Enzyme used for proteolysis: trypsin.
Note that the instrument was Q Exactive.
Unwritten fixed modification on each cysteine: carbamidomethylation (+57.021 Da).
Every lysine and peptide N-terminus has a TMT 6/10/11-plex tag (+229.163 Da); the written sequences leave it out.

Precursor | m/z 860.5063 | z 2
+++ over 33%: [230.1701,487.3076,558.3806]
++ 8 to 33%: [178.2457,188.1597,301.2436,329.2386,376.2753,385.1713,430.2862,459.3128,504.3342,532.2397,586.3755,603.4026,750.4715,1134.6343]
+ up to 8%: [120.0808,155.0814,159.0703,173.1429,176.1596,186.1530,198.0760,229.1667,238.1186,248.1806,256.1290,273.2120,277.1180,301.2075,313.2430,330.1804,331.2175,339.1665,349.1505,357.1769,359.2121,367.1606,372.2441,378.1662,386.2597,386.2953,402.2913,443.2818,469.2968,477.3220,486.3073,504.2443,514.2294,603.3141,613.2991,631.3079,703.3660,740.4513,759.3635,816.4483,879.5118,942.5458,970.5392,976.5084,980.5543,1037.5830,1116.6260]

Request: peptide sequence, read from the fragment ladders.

The precursor has m/z 860.5063 and charge 2+, which gives a neutral mass of 1718.998 Da.

Here is the y series, read from the C-terminus and starting from water plus a proton (19.018):
y1 376.2753: +357.2575 = K(+229.16)
y2 504.3342: +128.0589 = Q
y3 603.4026: +99.0684 = V
y4 750.4715: +147.0689 = F
y5 879.5118: +129.0403 = E
y6 980.5543: +101.0425 = T
y7 1037.5830: +57.0287 = G
y8 1134.6343: +97.0513 = P
Going from the last y ion to the whole peptide (MH+): 585.37 = a gap that this step does not resolve

b fragments, read from the N-terminus, starting with one proton (1.007):
b1 329.2386: +328.2313 = V with the terminal +229.16
b2 430.2862: +101.0476 = T
b3 487.3076: +57.0214 = G
b4 586.3755: +99.0679 = V
b6 740.4513: +154.0758 = perhaps G + P (order unknown)
b8 970.5392: +230.0879 = perhaps E + T (order unknown)

Assigned peptide VTGVPGTEFVQK, theoretical mass 1718.997 Da.

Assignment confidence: 99%
Peak annotations:
- 230.1701: whole tag
- 487.3076: b3
- 558.3806: a4
- 586.3755: b4
- 1134.6343: y8
- 301.2436: a1
- 329.2386: b1
- 504.3342: y2
- 376.2753: y1
- 430.2862: b2
- 385.1713: int PGTE
- 532.2397: int PGTEF
- 750.4715: y4
- 603.4026: y3
- 459.3128: a3
- 256.1290: int PGT
- 469.2968: b3-H2O
- 504.2443: int EFVQ
- 970.5392: b8
- 631.3079: int PGTEFV
- 155.0814: int PG
- 1037.5830: y7
- 120.0808: immonium F
- 238.1186: int PGT-H2O
- 980.5543: y6
- 879.5118: y5
- 402.2913: a2
- 1116.6260: y8-H2O
- 942.5458: a8
- 378.1662: int TEF
- 740.4513: b6
- 277.1180: int EF